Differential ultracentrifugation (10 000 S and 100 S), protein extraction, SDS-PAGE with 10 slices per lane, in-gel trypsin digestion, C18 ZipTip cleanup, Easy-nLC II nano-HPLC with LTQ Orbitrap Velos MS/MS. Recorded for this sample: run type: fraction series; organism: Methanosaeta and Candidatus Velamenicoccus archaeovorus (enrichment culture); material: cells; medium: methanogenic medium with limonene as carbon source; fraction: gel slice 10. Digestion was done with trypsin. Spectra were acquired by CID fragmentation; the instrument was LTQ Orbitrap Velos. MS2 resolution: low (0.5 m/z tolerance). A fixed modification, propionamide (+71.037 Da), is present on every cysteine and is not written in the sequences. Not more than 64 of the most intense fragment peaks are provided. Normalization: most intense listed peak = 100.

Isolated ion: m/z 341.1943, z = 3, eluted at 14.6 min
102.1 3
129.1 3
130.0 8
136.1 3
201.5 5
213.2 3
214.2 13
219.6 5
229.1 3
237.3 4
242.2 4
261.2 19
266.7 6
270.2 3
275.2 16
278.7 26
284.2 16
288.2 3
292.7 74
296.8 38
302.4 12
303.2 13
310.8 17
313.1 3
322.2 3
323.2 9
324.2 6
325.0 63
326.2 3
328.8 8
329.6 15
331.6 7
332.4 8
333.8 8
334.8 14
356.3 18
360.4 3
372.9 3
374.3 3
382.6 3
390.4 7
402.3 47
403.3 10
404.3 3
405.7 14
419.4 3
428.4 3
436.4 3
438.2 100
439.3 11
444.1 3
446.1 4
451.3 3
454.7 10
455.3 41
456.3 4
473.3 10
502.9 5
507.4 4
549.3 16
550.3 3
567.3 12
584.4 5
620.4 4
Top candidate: KLNVEYQK
Confidence: 95%
Mods: none
Molecular formula: C46H76N12O14
Mass error: +0.7 ppm
Intensity explained: 42%
Backbone bonds with an ion: 5 of 7
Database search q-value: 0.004
Interpreted peaks:
102.1 3 unknown
129.1 3 unknown
130.0 8 unknown
136.1 3 immonium Y
201.5 5 unknown
213.2 3 unknown
214.2 13 a2
219.6 5 unknown
229.1 3 unknown
237.3 4 unknown
242.2 4 b2
261.2 19 unknown
266.7 6 unknown
270.2 3 unknown
275.2 16 y2
278.7 26 unknown
284.2 16 unknown
288.2 3 unknown
292.7 74 b5++
296.8 38 unknown
302.4 12 unknown
303.2 13 unknown
310.8 17 unknown
313.1 3 unknown
322.2 3 unknown
323.2 9 unknown
324.2 6 unknown
325.0 63 unknown
326.2 3 unknown
328.8 8 unknown
329.6 15 unknown
331.6 7 unknown
332.4 8 unknown
333.8 8 y5++
334.8 14 unknown
356.3 18 b3
360.4 3 unknown
372.9 3 unknown
374.3 3 b6++
382.6 3 unknown
390.4 7 unknown
402.3 47 unknown
403.3 10 unknown
404.3 3 unknown
405.7 14 unknown
419.4 3 unknown
428.4 3 unknown
436.4 3 unknown
438.2 100 y3
439.3 11 y3 13C
444.1 3 unknown
446.1 4 unknown
451.3 3 unknown
454.7 10 unknown
455.3 41 b4
456.3 4 b4 13C
473.3 10 unknown
502.9 5 unknown
507.4 4 unknown
549.3 16 y4-H2O
550.3 3 y4-H2O 13C
567.3 12 y4
584.4 5 b5
620.4 4 unknown